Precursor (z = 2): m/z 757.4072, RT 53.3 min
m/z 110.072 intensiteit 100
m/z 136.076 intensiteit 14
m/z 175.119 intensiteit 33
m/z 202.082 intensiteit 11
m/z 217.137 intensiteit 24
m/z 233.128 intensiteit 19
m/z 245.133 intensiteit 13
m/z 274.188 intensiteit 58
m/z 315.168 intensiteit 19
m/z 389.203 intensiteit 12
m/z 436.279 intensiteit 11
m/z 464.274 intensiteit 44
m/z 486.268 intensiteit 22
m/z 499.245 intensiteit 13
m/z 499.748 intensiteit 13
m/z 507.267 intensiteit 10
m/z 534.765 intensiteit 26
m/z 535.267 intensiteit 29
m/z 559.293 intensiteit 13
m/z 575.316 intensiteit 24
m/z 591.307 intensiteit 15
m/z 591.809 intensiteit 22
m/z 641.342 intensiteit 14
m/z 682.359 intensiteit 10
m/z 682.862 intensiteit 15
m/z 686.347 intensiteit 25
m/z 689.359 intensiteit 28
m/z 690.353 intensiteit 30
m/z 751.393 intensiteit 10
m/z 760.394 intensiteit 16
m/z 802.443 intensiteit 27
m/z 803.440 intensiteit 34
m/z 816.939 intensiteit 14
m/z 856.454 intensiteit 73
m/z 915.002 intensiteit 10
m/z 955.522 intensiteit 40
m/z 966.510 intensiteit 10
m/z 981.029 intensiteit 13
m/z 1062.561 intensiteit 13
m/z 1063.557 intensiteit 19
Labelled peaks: {"y8": 856.454, "y2": 274.188, "y9": 955.522, "y1": 175.119, "y6": 686.347, "a2": 217.137, "y4": 486.268, "int. LSN": 315.168, "b5": 559.293, "b2": 245.133}
ID: MLSNLVGIAEPDVR
Match confidence: 99%
Mods: none | Formula: C65H112N18O21S | Theoretical neutral mass: 1512.7970 Da | Mass error: +1.9 ppm | Bonds covered: 7 of 13 | Protein match: DUF35 domain-containing protein (FRAAL0408, Q0RTL5) | Order not fixed by the main ion series: M1-L2, S3-L5, G7-I8, A9-E10, P11-D12

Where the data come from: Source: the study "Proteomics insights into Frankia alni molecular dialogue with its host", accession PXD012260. The origin of the sample is Frankia alni ACN14a. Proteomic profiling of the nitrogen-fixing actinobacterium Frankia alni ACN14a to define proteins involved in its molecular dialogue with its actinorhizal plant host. Experimental condition: strain: ACN14a. Protein digestion was performed with trypsin. Acquisition instrument: Q Exactive.